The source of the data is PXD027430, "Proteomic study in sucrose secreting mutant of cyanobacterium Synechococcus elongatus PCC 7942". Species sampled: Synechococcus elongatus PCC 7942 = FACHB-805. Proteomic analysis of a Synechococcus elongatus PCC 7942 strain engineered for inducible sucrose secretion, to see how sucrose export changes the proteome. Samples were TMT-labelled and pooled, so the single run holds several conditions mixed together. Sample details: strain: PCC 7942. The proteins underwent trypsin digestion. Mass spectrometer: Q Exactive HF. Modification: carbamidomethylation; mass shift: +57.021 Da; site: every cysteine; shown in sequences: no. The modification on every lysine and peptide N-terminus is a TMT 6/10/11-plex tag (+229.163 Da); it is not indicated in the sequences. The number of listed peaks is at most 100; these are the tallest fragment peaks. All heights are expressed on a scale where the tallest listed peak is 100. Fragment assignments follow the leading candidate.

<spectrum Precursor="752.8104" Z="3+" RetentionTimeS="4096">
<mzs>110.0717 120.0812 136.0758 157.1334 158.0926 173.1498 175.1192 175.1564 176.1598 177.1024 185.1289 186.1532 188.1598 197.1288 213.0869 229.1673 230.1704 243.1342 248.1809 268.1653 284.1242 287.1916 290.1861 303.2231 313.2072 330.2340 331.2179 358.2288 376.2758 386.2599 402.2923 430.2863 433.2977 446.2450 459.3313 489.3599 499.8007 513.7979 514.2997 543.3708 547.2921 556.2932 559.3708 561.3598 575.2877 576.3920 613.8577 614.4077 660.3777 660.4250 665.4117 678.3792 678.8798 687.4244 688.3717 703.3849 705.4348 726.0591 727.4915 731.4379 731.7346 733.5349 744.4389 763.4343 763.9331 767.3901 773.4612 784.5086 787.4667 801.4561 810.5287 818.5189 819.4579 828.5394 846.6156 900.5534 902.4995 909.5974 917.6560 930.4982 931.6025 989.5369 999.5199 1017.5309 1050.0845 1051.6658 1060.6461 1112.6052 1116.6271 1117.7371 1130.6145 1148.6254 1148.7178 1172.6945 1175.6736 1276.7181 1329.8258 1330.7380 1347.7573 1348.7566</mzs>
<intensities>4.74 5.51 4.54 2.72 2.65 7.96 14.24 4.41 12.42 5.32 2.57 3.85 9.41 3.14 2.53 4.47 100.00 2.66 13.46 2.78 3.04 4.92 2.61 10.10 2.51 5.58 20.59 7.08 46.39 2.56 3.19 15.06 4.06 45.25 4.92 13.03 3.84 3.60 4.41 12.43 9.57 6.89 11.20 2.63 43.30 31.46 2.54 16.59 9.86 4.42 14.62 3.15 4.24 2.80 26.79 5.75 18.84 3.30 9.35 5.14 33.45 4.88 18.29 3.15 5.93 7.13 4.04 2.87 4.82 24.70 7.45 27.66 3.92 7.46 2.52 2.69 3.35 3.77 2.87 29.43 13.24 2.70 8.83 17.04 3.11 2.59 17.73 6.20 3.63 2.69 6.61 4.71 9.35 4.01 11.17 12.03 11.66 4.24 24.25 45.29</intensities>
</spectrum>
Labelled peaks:
mz,ion
376.28,y1+
733.53,y2+
846.62,y3+
917.66,y4+
459.33,y4++
1117.74,y6+
559.37,y6++
1329.83,y8+
665.41,y8++
331.22,b1+
430.29,b2+
543.37,b3+
614.41,b4+
727.49,b5+
828.54,b6+
810.53,b6-H2O+
909.60,b7-H2O+
303.22,a1+
402.29,a2+
230.17,intact tag
Top hit: TVIALTVPDAEALKK (99%)
Modified residues: only the fixed ones
Theoretical neutral mass: 2255.4073 Da
Mass error: +0.9 ppm
Matched intensity: 29%
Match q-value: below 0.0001
Apparently also in the isolation window: TDEILESLK (2+, m/z 753.45): b2+ 446.25, y2+ 489.36, b3+ 575.29, y3+ 576.39, b4+ 688.37, y4+ 705.43, b5+ 801.46, y5+ 818.52, b6+ 930.50, y6+ 931.60, b7+ 1017.53, y7+ 1060.65, b8+ 1130.61, y8+ 1175.67